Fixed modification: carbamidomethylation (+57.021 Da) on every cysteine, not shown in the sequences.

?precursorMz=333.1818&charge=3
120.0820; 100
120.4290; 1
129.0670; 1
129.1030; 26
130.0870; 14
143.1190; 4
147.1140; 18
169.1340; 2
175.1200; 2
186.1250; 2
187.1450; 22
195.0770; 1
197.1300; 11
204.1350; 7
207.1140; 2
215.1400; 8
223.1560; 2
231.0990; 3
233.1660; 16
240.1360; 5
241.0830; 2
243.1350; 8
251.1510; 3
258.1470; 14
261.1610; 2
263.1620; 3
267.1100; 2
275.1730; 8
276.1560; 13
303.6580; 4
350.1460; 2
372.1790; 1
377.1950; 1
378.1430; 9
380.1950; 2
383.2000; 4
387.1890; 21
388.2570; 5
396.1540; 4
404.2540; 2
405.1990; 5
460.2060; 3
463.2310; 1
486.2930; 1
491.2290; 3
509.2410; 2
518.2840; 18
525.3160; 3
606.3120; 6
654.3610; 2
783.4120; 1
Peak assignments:
- 147.11: y1+
- 204.14: y2+
- 275.17: y3+
- 388.26: y4+
- 525.32: y5+
- 263.16: y5++
- 654.36: y6+
- 215.14: b2+
- 129.10: y1-H2O+
- 130.09: y1-NH3+
- 186.13: y2-H2O+
- 258.15: y3-NH3+
- 383.20: y7-H2O++
- 197.13: b2-H2O+
- 187.15: a2+
- 372.18: internal-LEE
- 378.14: internal-EEH-H2O
- 380.20: internal-EHL
- 396.15: internal-EEH
- 509.24: internal-LEEH
First choice: TLEEHLAGK, good, 90%
Calculated monoisotopic mass: 996.5240 Da
Neutral mass: 996.524 Da

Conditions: The sample comes from Arabidopsis thaliana. Recorded for this sample: strain: Col-0; genotype: wild type; material: seedlings (cotyledons); treatment: lincomycin; time: 6 days after sowing; extract: soluble protein fraction. The protease here was trypsin. Spectrometer: Q Exactive.